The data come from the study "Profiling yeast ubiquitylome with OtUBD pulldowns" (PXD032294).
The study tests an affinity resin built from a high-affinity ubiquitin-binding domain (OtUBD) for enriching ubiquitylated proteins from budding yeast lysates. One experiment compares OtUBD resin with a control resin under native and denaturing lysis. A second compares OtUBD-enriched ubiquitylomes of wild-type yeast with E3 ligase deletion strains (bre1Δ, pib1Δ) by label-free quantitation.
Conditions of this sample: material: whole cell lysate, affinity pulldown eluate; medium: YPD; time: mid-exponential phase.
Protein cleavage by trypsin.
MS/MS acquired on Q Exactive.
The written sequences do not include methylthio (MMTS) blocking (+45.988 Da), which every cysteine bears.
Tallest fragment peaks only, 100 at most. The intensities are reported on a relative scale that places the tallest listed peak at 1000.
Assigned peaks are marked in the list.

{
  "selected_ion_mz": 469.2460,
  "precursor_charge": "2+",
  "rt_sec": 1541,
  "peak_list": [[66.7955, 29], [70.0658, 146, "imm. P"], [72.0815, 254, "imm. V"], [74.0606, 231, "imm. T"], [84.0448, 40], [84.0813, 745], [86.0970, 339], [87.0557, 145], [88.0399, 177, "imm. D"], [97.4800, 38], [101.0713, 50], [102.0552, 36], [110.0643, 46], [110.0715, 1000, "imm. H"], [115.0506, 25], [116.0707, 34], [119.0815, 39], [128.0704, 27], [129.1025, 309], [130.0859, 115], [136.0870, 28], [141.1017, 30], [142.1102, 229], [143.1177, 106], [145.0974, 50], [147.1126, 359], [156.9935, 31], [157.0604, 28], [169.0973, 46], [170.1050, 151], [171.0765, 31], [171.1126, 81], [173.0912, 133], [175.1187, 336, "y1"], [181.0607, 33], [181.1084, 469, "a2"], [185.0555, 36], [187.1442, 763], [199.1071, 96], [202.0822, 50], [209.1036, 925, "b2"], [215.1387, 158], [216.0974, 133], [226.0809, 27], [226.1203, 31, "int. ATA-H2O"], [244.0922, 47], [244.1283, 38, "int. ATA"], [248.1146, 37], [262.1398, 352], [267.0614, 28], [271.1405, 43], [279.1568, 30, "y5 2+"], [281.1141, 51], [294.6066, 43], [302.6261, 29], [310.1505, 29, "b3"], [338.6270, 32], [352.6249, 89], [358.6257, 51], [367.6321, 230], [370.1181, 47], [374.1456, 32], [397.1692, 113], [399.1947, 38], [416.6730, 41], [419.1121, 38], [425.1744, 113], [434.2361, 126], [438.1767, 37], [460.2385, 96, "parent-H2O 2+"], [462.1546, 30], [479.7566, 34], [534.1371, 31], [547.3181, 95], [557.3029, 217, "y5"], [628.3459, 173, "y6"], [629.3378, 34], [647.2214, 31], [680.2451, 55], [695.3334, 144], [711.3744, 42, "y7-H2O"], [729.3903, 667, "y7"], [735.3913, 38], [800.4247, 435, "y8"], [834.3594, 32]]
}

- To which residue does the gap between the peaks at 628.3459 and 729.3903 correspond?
  The spacing comes out at 101.0444. That corresponds to threonine (T), residue mass 101.0477.

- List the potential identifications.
  HATAPAVDR
Confidence: 99%

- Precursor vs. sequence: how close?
  The deviation from the calculated m/z of 469.2461 is -0.3 ppm.

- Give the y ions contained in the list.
  y1, y5, y6, y7 and y8.